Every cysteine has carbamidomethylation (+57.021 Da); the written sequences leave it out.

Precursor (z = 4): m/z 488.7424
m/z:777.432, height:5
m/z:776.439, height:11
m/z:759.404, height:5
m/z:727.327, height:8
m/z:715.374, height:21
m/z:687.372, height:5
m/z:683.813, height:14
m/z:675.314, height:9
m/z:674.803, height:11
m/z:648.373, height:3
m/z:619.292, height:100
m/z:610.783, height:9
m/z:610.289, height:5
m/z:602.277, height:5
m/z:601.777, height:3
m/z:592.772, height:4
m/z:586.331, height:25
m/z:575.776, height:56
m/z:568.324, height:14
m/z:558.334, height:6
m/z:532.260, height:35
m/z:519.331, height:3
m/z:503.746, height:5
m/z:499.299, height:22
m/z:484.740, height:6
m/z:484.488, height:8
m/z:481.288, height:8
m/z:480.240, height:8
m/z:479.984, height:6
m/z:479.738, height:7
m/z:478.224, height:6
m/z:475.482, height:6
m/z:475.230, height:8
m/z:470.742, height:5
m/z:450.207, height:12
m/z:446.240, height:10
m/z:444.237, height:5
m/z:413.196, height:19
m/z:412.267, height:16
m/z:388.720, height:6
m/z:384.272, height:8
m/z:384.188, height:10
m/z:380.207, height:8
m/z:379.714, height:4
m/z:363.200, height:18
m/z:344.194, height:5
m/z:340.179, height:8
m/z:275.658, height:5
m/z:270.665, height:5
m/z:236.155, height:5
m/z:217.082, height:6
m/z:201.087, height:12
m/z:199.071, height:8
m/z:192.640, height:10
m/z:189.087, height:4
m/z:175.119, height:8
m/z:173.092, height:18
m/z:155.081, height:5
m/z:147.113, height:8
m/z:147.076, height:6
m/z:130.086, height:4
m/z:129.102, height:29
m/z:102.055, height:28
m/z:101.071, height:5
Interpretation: VRGVSSESSGDREKDSTR (confidence 99%)
PTMs: none
Backbone bonds with an ion: 11 of 17
Source protein: Splicing factor 3B subunit 2 (SF3B2, Q13435)
Residues: 339-356
Neutral mass: 1950.940 Da
Residues whose order the peaks leave open: V1-V4, R12-K14, S16-T17
Fragment ions: 102.055 imm(E); 175.119 y1; 189.087 internal ST; 199.071 internal SE-H2O; 217.082 internal SE; 363.200 y3; 384.188 y10^3; 384.272 a4; 412.267 b4; 413.196 y11^3; 446.240 y7^2; 478.224 y4; 481.288 b5-H2O; 484.488 precursor-NH3^4; 484.740 precursor-NH3^4 iso1; 499.299 b5; 503.746 y8^2; 532.260 y9^2; 558.334 a6; 568.324 b6-H2O; 575.776 y10^2; 586.331 b6; 610.289 y11-H2O^2; 610.783 y11-NH3^2; 619.292 y11^2; 674.803 y12-H2O^2; 683.813 y12^2; 715.374 b7; 727.327 y13^2

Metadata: Taxonomy: Homo sapiens. The sample: strain: HEK293T; medium: DMEM with 10% fetal calf serum and 2 mM glutamine; method: Q Exactive, HCD, label-free. Proteins were subjected to digestion with trypsin. Spectra were acquired by HCD fragmentation.